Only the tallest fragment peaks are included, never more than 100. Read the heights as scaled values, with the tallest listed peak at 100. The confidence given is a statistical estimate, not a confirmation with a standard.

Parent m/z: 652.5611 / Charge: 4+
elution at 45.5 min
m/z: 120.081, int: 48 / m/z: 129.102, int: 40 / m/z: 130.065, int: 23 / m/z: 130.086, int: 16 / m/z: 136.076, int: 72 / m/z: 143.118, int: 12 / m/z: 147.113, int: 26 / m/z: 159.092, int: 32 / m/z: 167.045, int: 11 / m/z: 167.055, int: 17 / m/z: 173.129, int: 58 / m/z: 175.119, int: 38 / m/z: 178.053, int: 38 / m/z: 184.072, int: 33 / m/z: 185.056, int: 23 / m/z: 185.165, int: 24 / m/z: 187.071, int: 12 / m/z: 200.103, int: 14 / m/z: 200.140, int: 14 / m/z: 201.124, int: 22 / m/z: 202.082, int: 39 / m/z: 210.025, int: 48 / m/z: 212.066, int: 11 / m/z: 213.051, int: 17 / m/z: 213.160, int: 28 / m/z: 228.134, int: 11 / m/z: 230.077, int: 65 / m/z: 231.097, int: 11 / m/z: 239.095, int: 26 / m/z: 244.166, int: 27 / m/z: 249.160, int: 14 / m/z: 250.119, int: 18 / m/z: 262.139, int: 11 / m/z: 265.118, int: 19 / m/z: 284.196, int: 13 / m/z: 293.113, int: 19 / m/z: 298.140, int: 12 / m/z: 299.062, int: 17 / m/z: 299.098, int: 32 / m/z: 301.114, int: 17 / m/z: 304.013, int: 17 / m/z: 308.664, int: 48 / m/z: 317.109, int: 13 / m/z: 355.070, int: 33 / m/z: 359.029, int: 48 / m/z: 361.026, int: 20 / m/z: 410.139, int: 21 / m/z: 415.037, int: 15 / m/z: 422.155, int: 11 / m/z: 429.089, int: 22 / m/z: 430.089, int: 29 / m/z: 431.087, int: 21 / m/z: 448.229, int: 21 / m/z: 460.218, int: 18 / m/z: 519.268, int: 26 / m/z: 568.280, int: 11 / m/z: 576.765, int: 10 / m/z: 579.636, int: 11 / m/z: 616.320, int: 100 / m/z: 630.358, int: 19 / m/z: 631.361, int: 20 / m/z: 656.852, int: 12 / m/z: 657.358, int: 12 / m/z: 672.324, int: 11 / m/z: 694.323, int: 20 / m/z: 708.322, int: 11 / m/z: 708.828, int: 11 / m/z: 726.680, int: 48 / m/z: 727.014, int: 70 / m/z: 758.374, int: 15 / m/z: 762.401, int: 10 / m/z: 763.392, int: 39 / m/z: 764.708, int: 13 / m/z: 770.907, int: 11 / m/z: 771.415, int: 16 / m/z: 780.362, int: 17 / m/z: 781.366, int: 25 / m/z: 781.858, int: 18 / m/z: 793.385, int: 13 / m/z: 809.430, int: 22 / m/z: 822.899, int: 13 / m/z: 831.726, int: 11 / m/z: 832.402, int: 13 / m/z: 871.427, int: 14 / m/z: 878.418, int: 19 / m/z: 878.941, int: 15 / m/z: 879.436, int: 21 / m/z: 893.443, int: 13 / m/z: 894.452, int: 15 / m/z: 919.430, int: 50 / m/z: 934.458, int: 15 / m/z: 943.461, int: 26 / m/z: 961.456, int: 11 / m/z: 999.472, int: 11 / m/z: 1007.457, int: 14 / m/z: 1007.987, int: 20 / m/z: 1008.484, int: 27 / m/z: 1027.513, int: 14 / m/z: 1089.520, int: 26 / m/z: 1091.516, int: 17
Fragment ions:
- imm F, 120.08
- imm Y, 136.08
- imm W, 159.09
- y1, 175.12
- a2, 202.08
- b2-H2O, 212.07
- b2-NH3, 213.05
- b2, 230.08
- b3-H2O, 299.10
- y5^2, 308.66
- b3, 317.11
- int YEE, 422.16
- y3, 448.23
- y4, 519.27
- y9^2, 568.28
- y5, 616.32
- y16^3, 672.32
- y11^2, 694.32
- y17^3, 726.68
- y17^3 13C, 727.01
- y12^2, 758.37
- y6, 763.39
- y19^3, 793.39
- y20^3, 831.73
- y7, 878.42
- y14^2, 878.94
- y14^2 13C, 879.44
- y15-H2O^2, 934.46
- y15^2, 943.46
- y16-NH3^2, 999.47
- y8, 1007.46
- y16^2, 1007.99
- y16^2 13C, 1008.48
- y17^2, 1089.52
Proposed sequence: NDSIYEELQKHDKEDFPASWR
Conf.: almost certain, 99%
Share of listed intensity explained: 43%; Bonds covered: 17 of 20; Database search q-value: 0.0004; Source protein: Bis(5'-adenosyl)-triphosphatase (FHIT, P49789); Residues: 110-130; Species: Homo sapiens; Residues the ladder does not order: L8-Q9, H11-D12, S19-W20

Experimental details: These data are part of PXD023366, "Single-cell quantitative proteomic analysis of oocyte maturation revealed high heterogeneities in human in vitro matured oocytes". The sample was sourced from Homo sapiens. Recorded for this sample: material: oocyte (single cell); time: metaphase II; treatment: in vivo maturation. The peptides result from digestion with trypsin. The instrument was Q Exactive HF, and the fragmentation method was HCD.